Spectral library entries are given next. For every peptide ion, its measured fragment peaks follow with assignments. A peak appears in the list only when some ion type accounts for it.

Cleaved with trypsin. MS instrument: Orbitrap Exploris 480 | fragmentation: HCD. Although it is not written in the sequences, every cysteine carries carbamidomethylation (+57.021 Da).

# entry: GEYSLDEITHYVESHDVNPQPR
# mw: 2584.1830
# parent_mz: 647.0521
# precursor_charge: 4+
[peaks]
(102.055,117) (Imm-E)
(110.071,114) (Imm-H)
(136.076,999) (Imm-Y)
(159.076,451) (a2)
(175.118,42) (y1)
(187.071,358) (b2)
(272.170,109) (y2)
(350.135,105) (b3)
(445.191,42) (internal SLDE)
(497.282,181) (y4)
(525.254,71) (y9++)
(611.330,146) (y5)
(679.317,74) (y17+++)
(710.393,125) (y6)
(717.019,59) (y18+++)
(717.351,95) (y18+++ 13C)
(746.022,93) (y19+++)
(746.360,141) (y19+++ 13C)
(789.379,95) (y13++)
(825.421,147) (y7)
(839.901,153) (y14++)
(896.448,69) (y15++)
(952.439,34) (y16-NH3++)
(960.955,46) (y16++)
(961.465,64) (y16++ 13C)
(1018.478,118) (y17++)
(1049.496,33) (y9)
Confidence: 99%

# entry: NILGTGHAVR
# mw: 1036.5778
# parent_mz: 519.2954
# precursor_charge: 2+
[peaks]
(110.071,42) (Imm-H)
(175.119,100) (y1)
(200.139,999) (a2)
(216.099,14) (internal GTG)
(228.134,447) (b2)
(274.187,17) (y2)
(320.679,18) (y6++)
(323.208,11) (b3-H2O)
(341.218,78) (b3)
(345.224,23) (y3)
(349.191,39) (y7++)
(396.728,30) (y8-H2O++)
(405.733,140) (y8++)
(462.272,20) (y9++)
(482.283,32) (y4)
(510.779,18) (parent-NH3++)
(539.304,68) (y5)
(640.353,91) (y6)
(679.357,17) (y7-H2O)
(680.350,29) (y7-NH3)
(697.373,713) (y7)
(792.446,42) (y8-H2O)
(793.435,33) (y8-NH3)
(810.458,860) (y8)
Confidence: 99%

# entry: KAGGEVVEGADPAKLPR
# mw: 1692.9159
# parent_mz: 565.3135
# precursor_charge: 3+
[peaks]
(101.107,74) (a1)
(102.055,127) (Imm-E)
(120.081,127) (b3-H2O++)
(141.102,74) (internal PA-CO)
(159.077,60) (internal GE-CO)
(169.097,94) (internal PA)
(175.119,160) (y1)
(183.113,53) (b2-NH3)
(187.071,133) (internal GE)
(200.140,90) (b2)
(201.123,62) (internal EV-CO)
(211.107,64) (internal EV-H2O)
(229.118,79) (internal EV)
(242.187,106) (internal KL)
(244.094,107) (internal GGE)
(272.170,140) (y2)
(341.223,999) (y6++)
(343.161,105) (internal GGEV)
(373.136,66) (internal EGAD)
(385.256,160) (y3)
(398.734,61) (y7++)
(443.225,64) (b5)
(462.766,178) (y9++)
(513.349,223) (y4)
(527.290,60) (y10++)
(542.295,250) (b6)
(555.768,161) (b12++)
(559.634,47) (parent-NH3+++)
(576.820,53) (y11++)
(584.385,193) (y5)
(626.356,43) (y12++)
(641.362,229) (b7)
(681.440,763) (y6)
(747.900,233) (y15++)
(770.400,157) (b8)
(783.417,239) (y16++)
(796.474,101) (y7)
(827.426,151) (b9)
(898.460,99) (b10)
(924.526,215) (y9)
(996.458,52) (b11-NH3)
(1013.489,490) (b11)
(1053.565,211) (y10)
(1152.642,111) (y11)
Confidence: 99%